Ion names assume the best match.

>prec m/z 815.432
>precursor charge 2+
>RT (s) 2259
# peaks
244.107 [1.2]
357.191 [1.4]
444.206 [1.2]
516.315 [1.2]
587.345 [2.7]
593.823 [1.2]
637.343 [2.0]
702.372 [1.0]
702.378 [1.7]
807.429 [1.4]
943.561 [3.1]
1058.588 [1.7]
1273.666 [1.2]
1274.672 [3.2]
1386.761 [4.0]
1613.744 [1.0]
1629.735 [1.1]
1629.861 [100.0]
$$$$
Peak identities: b2 = 244.107; b3 = 357.191; y4 = 516.315; y5 = 587.345; y10(2+) = 593.823; y11(2+) = 637.343; y6 = 702.378; y8 = 943.561; y9 = 1058.588; y11 = 1273.666; y12 = 1386.761; parent = 1629.861
Peptide call: GWLSQDKLDAIVER [99%]
PTMs: none
Matched intensity: 93%
Cleavages seen: 8 of 13
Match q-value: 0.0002
Protein: Malate dehydrogenase (mdh, B8GVT2)
Position in protein: 201-214
Protein's organism: Caulobacter vibrioides
Precursor neutral mass: 1628.849 Da
Order not shown by the fragments: G1-W2, K7-L8, I11-R14

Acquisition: Sample organism: Caulobacter vibrioides NA1000. Sample conditions: strain: NA1000; material: whole cells. The sample was digested using trypsin. Data acquired on timsTOF Pro.